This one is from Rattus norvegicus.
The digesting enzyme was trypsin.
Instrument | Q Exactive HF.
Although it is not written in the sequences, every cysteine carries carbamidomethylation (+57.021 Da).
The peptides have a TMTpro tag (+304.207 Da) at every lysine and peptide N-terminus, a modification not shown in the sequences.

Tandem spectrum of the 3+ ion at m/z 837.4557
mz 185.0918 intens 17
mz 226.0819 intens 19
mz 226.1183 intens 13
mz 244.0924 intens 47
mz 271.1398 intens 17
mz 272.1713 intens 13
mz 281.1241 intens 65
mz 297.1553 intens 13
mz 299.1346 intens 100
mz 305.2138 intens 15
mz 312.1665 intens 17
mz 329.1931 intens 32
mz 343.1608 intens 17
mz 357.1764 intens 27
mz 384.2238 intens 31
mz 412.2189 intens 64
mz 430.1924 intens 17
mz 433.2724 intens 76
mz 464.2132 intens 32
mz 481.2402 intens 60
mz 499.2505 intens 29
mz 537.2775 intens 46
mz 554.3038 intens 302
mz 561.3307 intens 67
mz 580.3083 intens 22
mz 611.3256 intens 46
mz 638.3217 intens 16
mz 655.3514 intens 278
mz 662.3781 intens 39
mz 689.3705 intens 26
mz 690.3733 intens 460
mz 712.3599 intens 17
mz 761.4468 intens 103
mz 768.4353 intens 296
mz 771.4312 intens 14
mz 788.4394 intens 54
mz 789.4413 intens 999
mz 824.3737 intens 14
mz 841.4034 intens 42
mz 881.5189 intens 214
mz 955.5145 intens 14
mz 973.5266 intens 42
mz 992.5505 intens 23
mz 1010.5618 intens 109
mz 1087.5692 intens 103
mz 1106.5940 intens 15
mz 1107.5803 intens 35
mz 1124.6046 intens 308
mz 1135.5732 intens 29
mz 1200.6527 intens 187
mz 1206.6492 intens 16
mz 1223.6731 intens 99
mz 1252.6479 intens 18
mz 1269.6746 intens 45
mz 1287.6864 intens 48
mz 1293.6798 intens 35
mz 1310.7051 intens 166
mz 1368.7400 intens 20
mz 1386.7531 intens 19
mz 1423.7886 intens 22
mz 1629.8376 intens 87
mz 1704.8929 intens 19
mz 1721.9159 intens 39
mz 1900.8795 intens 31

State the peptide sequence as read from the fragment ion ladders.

For precursor m/z 837.4557 and charge 3+: neutral mass 2509.345 Da.

Series: y; read from: C-terminus; start: water plus a proton (19.018):
y2 272.1713: +253.1535 = possibly P + R (order not shown)
y3 329.1931: +57.0218 = G
y5 554.3038: +225.1107 = possibly P + Q (order not shown)
y6 655.3514: +101.0476 = T
y7 768.4353: +113.0839 = L/I
y8 881.5189: +113.0836 = L/I
y9 1010.5618: +129.0429 = E
y10 1124.6046: +114.0428 = N
y11 1223.6731: +99.0685 = V
y12 1310.7051: +87.0320 = S
y13 1423.7886: +113.0835 = L/I
y? 1721.9159: +298.1273 = an open gap
The whole peptide (MH+) lies 788.44 above the last y ion, matching an open gap

Starting from a proton (1.007), the b series reads from the N-terminus:
b1 433.2724: +432.2651 = Q with the terminal +304.21
b2 561.3307: +128.0583 = Q
b3 690.3733: +129.0426 = E
b4 789.4413: +99.0680 = V
b6 973.5266: +184.0853 = possibly P + S (order not shown)
b7 1087.5692: +114.0426 = N
b8 1200.6527: +113.0835 = L/I
b9 1287.6864: +87.0337 = S
b10 1386.7531: +99.0667 = V
b12 1629.8376: +243.0845 = possibly D + Q, or E + N, or G + W (order not shown)

So far the sequence reads QQEV<gap 184.0853>NLSVNELLT<gap 225.1107>G<gap 253.1535>, with masses in place of the unread parts. Leu and Ile weigh the same, so both are written L.

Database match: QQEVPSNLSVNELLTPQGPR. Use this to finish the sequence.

- PS: calculated 184.085, observed 184.0853
- PQ: calculated 225.111, observed 225.1107
- PR: calculated 253.154, observed 253.1535
Calculated mass 2509.346 Da; observed 2509.345 Da.

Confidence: confident, 99%
Annotated peaks: 185.0918 internal PS; 226.0819 internal NE-18; 226.1183 internal PQ; 244.0924 internal NE; 272.1713 y_2; 281.1241 internal PSN-18; 299.1346 internal PSN; 305.2138 tag ion; 312.1665 y_3-17; 329.1931 y_3; 343.1608 internal VNE; 357.1764 internal QEV; 412.2189 internal PSNL; 430.1924 internal SVNE; 433.2724 b_1; 499.2505 internal PSNLS; 537.2775 y_5-17; 554.3038 y_5; 561.3307 b_2; 638.3217 y_6-17; 655.3514 y_6; 662.3781 a_3; 690.3733 b_3; 761.4468 a_4; 768.4353 y_7; 771.4312 b_4-18; 789.4413 b_4; 881.5189 y_8; 955.5145 b_6-18; 973.5266 b_6; 992.5505 y_9-18; 1010.5618 y_9; 1087.5692 b_7; 1106.5940 y_10-18; 1107.5803 y_10-17; 1124.6046 y_10; 1200.6527 b_8; 1206.6492 y_11-17; 1223.6731 y_11; 1269.6746 b_9-18; 1287.6864 b_9; 1293.6798 y_12-17; 1310.7051 y_12; 1368.7400 b_10-18; 1386.7531 b_10; 1423.7886 y_13; 1629.8376 b_12; 1704.8929 y_16-17; 1721.9159 y_16